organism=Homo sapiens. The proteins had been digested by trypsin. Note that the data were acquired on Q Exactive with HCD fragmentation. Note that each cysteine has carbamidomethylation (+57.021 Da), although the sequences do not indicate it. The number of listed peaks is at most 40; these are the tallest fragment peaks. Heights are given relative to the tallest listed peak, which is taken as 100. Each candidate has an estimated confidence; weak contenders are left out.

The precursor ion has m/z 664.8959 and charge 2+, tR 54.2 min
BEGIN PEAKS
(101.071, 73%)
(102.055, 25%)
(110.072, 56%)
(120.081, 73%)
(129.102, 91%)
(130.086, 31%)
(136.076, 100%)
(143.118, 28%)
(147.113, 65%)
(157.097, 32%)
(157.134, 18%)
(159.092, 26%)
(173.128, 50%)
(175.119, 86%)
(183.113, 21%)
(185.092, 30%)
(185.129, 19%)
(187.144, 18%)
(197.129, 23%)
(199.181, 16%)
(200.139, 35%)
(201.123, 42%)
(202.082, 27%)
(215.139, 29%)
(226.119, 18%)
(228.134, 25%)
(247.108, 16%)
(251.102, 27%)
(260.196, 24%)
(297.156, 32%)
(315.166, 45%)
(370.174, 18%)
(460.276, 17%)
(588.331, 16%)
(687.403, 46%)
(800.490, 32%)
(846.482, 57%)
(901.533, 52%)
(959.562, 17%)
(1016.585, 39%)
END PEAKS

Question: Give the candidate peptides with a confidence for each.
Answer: ISNLTIVQAEIK, probability 0.99

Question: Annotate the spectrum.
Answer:
- immonium Q, 101.07
- immonium E, 102.06
- y1-H2O, 129.10
- y1-NH3, 130.09
- y1, 147.11
- a2, 173.13
- b2-H2O, 183.11
- b2, 201.12
- y2, 260.20
- b3-H2O, 297.16
- b3, 315.17
- y4, 460.28
- y5, 588.33
- y6, 687.40
- y7, 800.49
- y8, 901.53

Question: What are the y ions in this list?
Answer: y1, y2, y4, y5, y6, y7 and y8.

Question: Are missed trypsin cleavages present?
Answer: Count: 0.

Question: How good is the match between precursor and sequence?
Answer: The m/z should be 664.8928 in theory, so the error is +4.6 ppm.